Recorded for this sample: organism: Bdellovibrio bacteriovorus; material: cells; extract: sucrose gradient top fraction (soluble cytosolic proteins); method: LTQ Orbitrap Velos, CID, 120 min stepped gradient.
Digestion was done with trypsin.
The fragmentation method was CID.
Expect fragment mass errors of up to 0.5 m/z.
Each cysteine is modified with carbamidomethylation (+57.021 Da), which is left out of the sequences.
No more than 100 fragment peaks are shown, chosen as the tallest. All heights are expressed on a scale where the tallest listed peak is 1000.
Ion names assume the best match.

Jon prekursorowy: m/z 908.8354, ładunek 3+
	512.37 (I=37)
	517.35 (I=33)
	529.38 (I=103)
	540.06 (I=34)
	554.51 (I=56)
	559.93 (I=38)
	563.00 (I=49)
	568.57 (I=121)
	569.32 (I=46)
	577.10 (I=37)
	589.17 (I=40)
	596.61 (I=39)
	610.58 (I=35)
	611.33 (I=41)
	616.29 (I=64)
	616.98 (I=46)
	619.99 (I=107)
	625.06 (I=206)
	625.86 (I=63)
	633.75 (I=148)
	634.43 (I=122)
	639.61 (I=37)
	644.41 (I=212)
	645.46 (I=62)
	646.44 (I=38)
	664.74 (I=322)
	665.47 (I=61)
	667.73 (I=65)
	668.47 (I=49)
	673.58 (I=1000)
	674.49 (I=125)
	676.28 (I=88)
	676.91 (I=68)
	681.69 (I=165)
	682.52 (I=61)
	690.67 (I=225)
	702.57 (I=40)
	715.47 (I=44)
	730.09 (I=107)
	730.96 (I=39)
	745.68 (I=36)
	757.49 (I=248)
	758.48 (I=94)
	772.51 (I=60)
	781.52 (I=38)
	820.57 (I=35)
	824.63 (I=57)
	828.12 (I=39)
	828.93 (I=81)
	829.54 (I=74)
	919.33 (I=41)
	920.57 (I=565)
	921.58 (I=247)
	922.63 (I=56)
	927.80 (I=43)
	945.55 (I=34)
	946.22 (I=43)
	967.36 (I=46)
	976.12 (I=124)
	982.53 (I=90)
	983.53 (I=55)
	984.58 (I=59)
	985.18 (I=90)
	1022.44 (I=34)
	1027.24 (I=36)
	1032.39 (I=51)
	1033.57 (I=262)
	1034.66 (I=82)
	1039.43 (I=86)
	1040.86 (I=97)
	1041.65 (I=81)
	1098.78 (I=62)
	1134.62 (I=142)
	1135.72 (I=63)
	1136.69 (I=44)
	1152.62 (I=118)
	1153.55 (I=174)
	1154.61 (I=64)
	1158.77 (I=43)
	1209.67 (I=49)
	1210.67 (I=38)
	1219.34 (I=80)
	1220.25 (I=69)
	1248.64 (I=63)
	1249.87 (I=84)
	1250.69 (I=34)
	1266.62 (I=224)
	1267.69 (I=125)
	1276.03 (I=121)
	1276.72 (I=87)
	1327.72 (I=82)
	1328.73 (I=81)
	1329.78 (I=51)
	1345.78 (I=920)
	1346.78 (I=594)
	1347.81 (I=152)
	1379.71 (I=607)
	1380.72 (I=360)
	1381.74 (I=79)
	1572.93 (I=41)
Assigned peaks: y10 (1152.62); y11 +N (1266.62); y11++ (633.75); y12 +L (1379.71); y12++ (690.67); b7 (820.57); b9 +TT (1022.44); b11++ +IL (625.06); b12 +P (1345.78); b14 +LN (1572.93); b18++ (1040.86); b20++ +LI (1153.55); y10-H2O (1134.62); b12-H2O (1327.72); b10++ or y15+++ (568.57); b12-H2O++ or b12-NH3++ (664.74); b12++ or y18+++ (673.58); b13++ or y13-H2O++ (730.09); y11 13C (1267.69); b12-H2O 13C (1328.73); b12 13C (1346.78); y12 13C (1380.72)
Candidate: VKNTYTLTTILPLNQHQNLIQGSK
How sure: 0.99
Modified residues: none
Molecular formula: C121H202N34O37
Precursor error: -4.6 ppm
Share of listed intensity explained: 48%
Bonds covered: 8 of 23
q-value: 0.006
Protein's organism: Bdellovibrio bacteriovorus
Termini: one end was not made by the enzyme